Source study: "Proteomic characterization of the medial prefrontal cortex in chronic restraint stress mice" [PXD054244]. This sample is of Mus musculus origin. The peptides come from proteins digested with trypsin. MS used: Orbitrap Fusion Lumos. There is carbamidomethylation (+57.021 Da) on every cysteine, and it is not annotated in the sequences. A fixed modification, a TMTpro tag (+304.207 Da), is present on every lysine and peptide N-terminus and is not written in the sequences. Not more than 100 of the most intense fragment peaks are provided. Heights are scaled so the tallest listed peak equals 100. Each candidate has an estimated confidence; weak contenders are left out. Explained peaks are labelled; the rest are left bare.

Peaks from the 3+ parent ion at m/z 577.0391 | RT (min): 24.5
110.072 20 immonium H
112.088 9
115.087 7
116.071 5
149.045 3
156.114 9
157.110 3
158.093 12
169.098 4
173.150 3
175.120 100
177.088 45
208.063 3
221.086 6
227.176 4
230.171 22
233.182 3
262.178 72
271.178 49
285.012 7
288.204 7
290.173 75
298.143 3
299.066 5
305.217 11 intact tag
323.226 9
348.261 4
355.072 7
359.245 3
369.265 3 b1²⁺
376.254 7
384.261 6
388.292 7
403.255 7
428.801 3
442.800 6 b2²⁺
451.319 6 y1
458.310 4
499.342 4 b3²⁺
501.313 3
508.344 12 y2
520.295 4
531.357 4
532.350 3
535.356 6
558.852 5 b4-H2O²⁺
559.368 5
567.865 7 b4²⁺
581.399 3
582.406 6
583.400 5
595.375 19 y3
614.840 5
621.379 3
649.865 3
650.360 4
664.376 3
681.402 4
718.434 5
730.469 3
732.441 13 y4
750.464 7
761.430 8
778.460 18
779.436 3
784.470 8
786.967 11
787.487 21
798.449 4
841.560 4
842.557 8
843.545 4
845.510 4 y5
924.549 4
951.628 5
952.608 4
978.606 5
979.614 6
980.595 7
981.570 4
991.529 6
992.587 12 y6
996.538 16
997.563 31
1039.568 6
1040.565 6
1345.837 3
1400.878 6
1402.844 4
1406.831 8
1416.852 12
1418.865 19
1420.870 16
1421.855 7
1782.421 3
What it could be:
* KFLHSGK (confidence 90%)
Molecular formula: C62[13C]21H136N14[15N]6O18
Theoretical neutral mass: 1728.0868 Da
Matched intensity: 13%
Protein: Intersectin-1 (Itsn1, Q9Z0R4)
Protein's organism: Mus musculus
Order not fixed by the main ion series: none